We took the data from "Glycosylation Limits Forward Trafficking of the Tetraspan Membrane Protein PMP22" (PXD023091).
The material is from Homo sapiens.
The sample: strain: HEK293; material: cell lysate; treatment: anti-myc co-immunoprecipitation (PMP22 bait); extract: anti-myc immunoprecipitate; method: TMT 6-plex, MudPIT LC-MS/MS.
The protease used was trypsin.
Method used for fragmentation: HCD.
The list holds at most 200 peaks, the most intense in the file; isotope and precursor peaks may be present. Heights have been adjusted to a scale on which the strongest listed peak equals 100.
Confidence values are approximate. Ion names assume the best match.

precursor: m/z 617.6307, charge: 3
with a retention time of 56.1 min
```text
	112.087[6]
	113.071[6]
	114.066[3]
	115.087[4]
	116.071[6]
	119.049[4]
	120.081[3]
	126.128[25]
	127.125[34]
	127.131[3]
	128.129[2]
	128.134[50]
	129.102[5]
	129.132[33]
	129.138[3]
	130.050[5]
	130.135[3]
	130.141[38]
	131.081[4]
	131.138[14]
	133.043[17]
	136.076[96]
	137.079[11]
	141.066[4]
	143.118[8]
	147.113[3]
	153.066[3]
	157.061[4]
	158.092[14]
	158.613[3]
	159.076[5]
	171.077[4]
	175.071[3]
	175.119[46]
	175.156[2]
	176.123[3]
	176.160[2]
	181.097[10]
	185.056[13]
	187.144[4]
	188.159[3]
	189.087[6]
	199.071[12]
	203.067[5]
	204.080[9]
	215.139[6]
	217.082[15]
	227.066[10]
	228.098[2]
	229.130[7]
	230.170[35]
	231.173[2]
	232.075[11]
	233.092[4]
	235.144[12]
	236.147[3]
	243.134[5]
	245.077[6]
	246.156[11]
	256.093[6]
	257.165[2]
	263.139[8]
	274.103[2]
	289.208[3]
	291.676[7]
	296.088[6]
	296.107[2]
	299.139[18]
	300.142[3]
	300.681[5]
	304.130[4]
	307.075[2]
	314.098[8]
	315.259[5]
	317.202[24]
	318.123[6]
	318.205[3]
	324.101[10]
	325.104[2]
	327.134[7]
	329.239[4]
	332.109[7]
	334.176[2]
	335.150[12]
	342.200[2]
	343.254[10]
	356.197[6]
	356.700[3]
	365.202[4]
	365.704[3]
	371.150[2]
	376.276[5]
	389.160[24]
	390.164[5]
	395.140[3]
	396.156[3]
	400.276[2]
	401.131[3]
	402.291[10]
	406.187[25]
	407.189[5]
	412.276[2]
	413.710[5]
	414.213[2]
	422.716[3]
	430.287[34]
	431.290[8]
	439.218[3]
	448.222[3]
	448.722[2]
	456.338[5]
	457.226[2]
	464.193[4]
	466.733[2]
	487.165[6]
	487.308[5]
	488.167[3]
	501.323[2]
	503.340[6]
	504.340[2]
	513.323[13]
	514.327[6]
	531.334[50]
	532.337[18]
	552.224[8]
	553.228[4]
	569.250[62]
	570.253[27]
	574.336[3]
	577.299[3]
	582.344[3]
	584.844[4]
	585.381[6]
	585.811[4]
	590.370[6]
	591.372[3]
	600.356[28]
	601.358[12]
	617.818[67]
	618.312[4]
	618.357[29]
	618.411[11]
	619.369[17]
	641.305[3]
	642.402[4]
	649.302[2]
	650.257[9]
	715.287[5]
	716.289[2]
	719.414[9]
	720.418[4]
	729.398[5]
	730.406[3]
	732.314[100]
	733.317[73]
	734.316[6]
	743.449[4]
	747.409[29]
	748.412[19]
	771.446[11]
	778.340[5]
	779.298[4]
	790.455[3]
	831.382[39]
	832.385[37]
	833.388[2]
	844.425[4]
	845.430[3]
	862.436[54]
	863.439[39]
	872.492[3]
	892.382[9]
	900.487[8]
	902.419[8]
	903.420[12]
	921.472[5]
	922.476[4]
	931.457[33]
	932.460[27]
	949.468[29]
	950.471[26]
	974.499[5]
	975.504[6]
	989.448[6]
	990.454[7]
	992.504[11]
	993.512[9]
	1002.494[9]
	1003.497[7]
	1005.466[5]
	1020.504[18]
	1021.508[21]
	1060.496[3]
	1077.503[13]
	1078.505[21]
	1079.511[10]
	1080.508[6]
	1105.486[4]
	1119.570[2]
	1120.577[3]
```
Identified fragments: 175.12 y1; 246.16 y2; 406.19 y3; 569.25 y4; 732.31 y5; 831.38 y6; 902.42 y7; 989.45 y8; 317.20 b1; 430.29 b2; 531.33 b3; 747.41 b5; 862.44 b6; 949.47 b7; 1020.50 b8; 1119.57 b9; 158.09 y1-NH3; 229.13 y2-NH3; 389.16 y3-NH3; 552.22 y4-NH3; 715.29 y5-NH3; 412.28 b2-H2O; 513.32 b3-H2O; 600.36 b4-H2O; 729.40 b5-H2O; 844.43 b6-H2O; 931.46 b7-H2O; 1002.49 b8-H2O; 289.21 a1; 402.29 a2; 503.34 a3; 719.41 a5; 921.47 a7; 992.50 a8; 131.08 SA-CO internal; 141.07 SA-H2O internal; 159.08 SA internal; 171.08 TS-H2O internal; 175.07 DS-CO internal; 185.06 DS-H2O internal; 187.14 LT-CO internal; 189.09 TS internal; 199.07 SE-H2O internal; 203.07 DS internal; 204.08 C(+57.02)A-CO internal; 215.14 LT internal; 217.08 SE internal; 227.07 ED-H2O internal; 232.08 C(+57.02)A internal; 235.14 VY-CO internal; 245.08 ED internal; 256.09 DSA-H2O internal; 263.14 VY internal; 274.10 DSA internal; 296.11 YC(+57.02)-CO internal; 299.14 YY-CO internal; 314.10 SED-H2O internal; 324.10 YC(+57.02) internal; 327.13 YY internal; 332.11 SED internal; 334.18 AVY internal; 395.14 YC(+57.02)A internal; 487.17 YYC(+57.02) internal; 112.09 Imm-R-NH3; 133.04 Imm-C(cam); 136.08 Imm-Y; 230.17 intact tag; 126.13 reporter ion; 127.13 reporter ion; 127.13 reporter ion; 128.13 reporter ion; 128.13 reporter ion; 129.13 reporter ion; 129.14 reporter ion; 130.14 reporter ion; 130.14 reporter ion; 131.14 reporter ion; 137.08 Imm-Y iso1; 176.12 y1 iso1; 231.17 intact tag iso1; 236.15 VY-CO internal iso1; 300.14 YY-CO internal iso1; 318.21 b1 iso1; 325.10 YC(+57.02) internal iso1; 390.16 y3-NH3 iso1; 407.19 y3 iso1; 431.29 b2 iso1; 488.17 YYC(+57.02) internal iso1; 504.34 a3 iso1; 514.33 b3-H2O iso1; 532.34 b3 iso1; 553.23 y4-NH3 iso1; 570.25 y4 iso1; 601.36 b4-H2O iso1; 716.29 y5-NH3 iso1; 720.42 a5 iso1; 730.41 b5-H2O iso1; 733.32 y5 iso1; 734.32 y5 iso2; 748.41 b5 iso1; 832.39 y6 iso1; 833.39 y6 iso2; 845.43 b6-H2O iso1; 863.44 b6 iso1; 922.48 a7 iso1; 932.46 b7-H2O iso1; 950.47 b7 iso1; 993.51 a8 iso1; 1003.50 b8-H2O iso1; 1021.51 b8 iso1; 1120.58 b9 iso1
Likeliest peptide: (+229.16)-SLTSEDSAVYYC(+57.02)AR
Confidence in the match: 99%
PTMs: a TMT 6/10/11-plex tag on the N-terminus and carbamidomethylation on C12
Theoretical neutral mass: 1849.8719 Da
Precursor error: -0.9 ppm
Bonds covered: 12 of 13
Neutral mass: 1849.870 Da
Stretches of unproven order: S4-E5